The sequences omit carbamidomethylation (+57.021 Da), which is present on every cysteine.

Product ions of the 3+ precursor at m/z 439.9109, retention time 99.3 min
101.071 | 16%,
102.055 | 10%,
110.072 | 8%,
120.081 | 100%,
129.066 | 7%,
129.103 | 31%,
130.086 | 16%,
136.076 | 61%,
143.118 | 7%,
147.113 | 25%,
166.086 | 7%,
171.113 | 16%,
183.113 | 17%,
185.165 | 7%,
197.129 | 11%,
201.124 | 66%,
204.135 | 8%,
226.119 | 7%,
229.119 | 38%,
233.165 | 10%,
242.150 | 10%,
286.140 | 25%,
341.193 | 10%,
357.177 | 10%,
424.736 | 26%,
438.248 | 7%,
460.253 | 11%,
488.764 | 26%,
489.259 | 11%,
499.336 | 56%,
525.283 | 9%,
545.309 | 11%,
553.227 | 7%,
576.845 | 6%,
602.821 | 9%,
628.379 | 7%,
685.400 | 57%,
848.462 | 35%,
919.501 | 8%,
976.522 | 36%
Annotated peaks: 147.11 -> y1 +K | 499.34 -> y4 +PRV | 628.38 -> y5 +E | 685.40 -> y6 +G | 848.46 -> y7 +Y | 424.74 -> y7 2+ | 919.50 -> y8 +A | 460.25 -> y8 2+ | 976.52 -> y9 +G | 488.76 -> y9 2+ | 545.31 -> y10 2+ +I | 602.82 -> y11 2+ +D | 229.12 -> b2 +ID | 129.10 -> y1-H2O | 130.09 -> y1-NH3 | 201.12 -> a2 | 101.07 -> int GA-CO | 129.07 -> int GA | 143.12 -> int IG-CO | 171.11 -> int IG | 242.15 -> int IGA | 286.14 -> int DIG | 357.18 -> int DIGA | 102.06 -> immonium E | 136.08 -> immonium Y
Peptide matches:
#1 IDIGAYGEPRVK - 99%
Mods: none
Formula: C59H96N16O18
Theoretical neutral mass: 1316.7089 Da
Precursor mass error: +1.5 ppm
Bonds covered: 9 of 11
Taxon: Homo sapiens
Stretches of unproven order: P9-V11

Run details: Organism(s): Homo sapiens. Recorded for this sample: method: Q Exactive, LC-MS/MS. Note that fragmentation was by HCD.